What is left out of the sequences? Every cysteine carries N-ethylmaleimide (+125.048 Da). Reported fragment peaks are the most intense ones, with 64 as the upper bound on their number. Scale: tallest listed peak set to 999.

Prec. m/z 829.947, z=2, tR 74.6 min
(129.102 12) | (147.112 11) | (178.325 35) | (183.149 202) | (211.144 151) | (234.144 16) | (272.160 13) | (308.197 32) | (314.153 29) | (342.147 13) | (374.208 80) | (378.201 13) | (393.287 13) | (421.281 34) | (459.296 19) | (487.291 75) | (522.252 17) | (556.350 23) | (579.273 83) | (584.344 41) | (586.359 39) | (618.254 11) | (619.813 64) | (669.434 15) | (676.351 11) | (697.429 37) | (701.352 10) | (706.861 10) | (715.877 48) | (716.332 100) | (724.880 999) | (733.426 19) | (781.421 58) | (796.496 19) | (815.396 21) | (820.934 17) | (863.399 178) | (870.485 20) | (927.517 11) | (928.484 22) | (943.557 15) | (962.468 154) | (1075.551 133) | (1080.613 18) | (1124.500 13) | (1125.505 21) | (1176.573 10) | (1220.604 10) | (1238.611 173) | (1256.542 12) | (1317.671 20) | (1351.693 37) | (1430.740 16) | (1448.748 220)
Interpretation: PLPIYLVFHGGSGSSK
How sure: 0.99
Modifications: none
Formula: C78H119N19O21
Cleavages seen: 13 of 15
Residues the ladder does not order: G11-S12, G13-S14
Fragment ions: 129.102 = y1-H2O, 147.112 = y1, 183.149 = a2, 211.144 = b2, 234.144 = y2, 308.197 = b3, 374.208 = int PIY, 378.201 = y4, 393.287 = a4, 421.281 = b4, 487.291 = int LPIY, 522.252 = y6, 556.350 = a5, 579.273 = y7, 584.344 = b5, 586.359 = int PIYLV, 619.813 = y12 2+, 669.434 = a6, 676.351 = y13 2+, 697.429 = b6, 715.877 = y14-H2O 2+, 716.332 = y8, 724.880 = y14 2+, 733.426 = int PIYLVF, 781.421 = y15 2+, 796.496 = b7, 820.934 = parent-H2O 2+, 863.399 = y9, 943.557 = b8, 962.468 = y10, 1075.551 = y11, 1080.613 = b9, 1220.604 = y12-H2O, 1238.611 = y12, 1351.693 = y13, 1430.740 = y14-H2O, 1448.748 = y14

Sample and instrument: The study covers Yarrowia lipolytica and Rhodotorula toruloides. Conditions of this sample: strain: IFO0880; material: cells; method: label-free data-dependent acquisition, Orbitrap Fusion Lumos. Digestion protease: trypsin. The fragmentation method was HCD.